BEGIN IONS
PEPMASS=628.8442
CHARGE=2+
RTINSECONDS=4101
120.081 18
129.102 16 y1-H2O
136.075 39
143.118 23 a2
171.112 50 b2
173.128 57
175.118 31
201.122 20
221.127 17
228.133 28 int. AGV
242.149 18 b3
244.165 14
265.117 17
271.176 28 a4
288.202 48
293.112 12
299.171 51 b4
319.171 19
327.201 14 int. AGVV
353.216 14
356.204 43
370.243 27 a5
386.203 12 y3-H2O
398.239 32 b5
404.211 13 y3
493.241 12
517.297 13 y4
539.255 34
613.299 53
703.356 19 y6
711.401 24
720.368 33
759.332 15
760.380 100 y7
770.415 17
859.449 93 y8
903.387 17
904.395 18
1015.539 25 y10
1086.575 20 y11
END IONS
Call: VAAGVVGGEIQEK (prob. 99%)
PTMs: none
Elemental formula: C54H93N15O19
Precursor error: -2.7 ppm
Intensity explained: 50%
Cleavages seen: 8 of 12
Protein match: Epiplakin (EPPK1, P58107)
Precursor neutral mass: 1255.674 Da
Stretches of unproven order: V1-A2, G8-E9, Q11-K13

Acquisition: Organism(s): Homo sapiens. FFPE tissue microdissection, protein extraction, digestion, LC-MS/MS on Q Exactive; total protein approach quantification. Experimental condition: material: colorectal tissue, microdissected cells (FFPE); clinical group: cancer. Acquired with HCD fragmentation.